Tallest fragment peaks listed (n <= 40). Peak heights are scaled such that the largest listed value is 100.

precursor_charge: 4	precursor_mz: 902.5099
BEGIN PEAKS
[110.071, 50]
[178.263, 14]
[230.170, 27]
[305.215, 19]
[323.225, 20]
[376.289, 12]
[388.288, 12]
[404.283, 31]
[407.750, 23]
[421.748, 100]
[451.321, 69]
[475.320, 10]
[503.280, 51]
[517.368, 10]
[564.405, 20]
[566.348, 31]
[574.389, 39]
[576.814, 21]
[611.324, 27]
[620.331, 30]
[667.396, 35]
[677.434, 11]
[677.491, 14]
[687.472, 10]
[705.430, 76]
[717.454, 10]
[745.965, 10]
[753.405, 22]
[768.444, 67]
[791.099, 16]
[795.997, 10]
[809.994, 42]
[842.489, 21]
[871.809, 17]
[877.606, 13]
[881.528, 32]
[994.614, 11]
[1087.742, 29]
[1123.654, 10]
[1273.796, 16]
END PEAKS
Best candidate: [TMTpro]-VIGMHYFSPVDK[TMTpro]M[Oxidation]QLLEIITTDK[TMTpro]
Confidence in the match: very strong
Intensity explained: 74% | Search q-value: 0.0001 | Protein match: Trifunctional enzyme subunit alpha, mitochondrial (Hadha, Q8BMS1) | Residues: 494-516 | Observed mass: 3606.010 Da
Matched peaks:
* 451.321 = y1
* 566.348 = y2
* 667.396 = y3
* 768.444 = y4
* 881.528 = y5
* 994.614 = y6
* 1123.654 = y7
* 404.283 = b1
* 517.368 = b2
* 574.389 = b3
* 705.430 = b4
* 842.489 = b5
* 421.748 = b5 2+
* 503.280 = b6 2+
* 576.814 = b7 2+
* 620.331 = b8 2+
* 753.405 = b14 3+
* 791.099 = b15 3+
* 871.809 = b17 3+
* 611.324 = b8-H2O 2+
* 376.289 = a1
* 677.434 = a4
* 110.071 = Imm-H
* 305.215 = tag ion

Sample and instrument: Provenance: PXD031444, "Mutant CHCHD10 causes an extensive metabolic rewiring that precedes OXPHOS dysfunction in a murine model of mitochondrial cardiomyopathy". Sample from Mus musculus. Experimental condition: material: heart. The sample was digested using trypsin. The measurements used Orbitrap Fusion Lumos as the mass spectrometer and HCD for fragmentation.